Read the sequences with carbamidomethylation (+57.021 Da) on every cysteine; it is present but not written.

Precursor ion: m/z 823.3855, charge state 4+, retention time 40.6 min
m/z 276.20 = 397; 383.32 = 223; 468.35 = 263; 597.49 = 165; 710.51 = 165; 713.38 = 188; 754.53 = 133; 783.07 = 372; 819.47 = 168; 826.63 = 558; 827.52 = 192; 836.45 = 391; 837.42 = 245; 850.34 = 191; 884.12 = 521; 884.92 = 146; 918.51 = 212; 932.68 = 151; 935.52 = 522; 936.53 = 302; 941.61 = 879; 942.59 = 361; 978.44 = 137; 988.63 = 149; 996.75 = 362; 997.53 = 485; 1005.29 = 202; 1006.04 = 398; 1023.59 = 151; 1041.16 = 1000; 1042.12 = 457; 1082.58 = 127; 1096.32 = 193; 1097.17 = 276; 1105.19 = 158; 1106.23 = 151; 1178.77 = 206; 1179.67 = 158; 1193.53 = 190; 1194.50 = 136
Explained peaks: y6 = 713.38 | y7 +H = 850.34 | y8 +Q = 978.44 | y10 +SQ = 1193.53 | y10^2 = 597.49 | y14^2 = 783.07 | y15^2 +S = 826.63 | y16^2 +D = 884.12 | y17^2 +D = 941.61 | y18^2 +Q = 1005.29 | y19^2 +A = 1041.16 | y20^2 +Q = 1105.19 | y21^2 +F = 1178.77 | b9 = 836.45 | b10 +V = 935.52 | b10^2 = 468.35 | b11 +F = 1082.58 | b9-NH3 = 819.47 | b10-NH3 = 918.51 | y3 or b8^2 = 383.32 | y13^2 or b15-NH3^2 = 754.53 | b9 M+1 = 837.42 | b10 M+1 = 936.53 | y10 M+1 = 1194.50
Suggested sequence: LLGPQNAAAVFQAQDDSGAQDSQQHNSEHAR [almost certain]
PTMs: none | Monoisotopic mass: 3289.5097 Da | Intensity explained: 64% | Bonds covered: 13 of 30 | Organism: Homo sapiens | Measured neutral mass: 3289.513 Da

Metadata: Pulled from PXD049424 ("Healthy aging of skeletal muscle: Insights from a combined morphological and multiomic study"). In terms of species, the sample is from Homo sapiens. Experimental condition: material: skeletal muscle biopsy; clinical group: healthy (no neuromuscular disorder); extract: whole tissue protein lysate, tryptic digest. Cleavage enzyme: trypsin. The fragmentation method was HCD, and the measurements were made on Orbitrap Fusion Lumos. The fragment scans are low resolution (about ±0.5 m/z).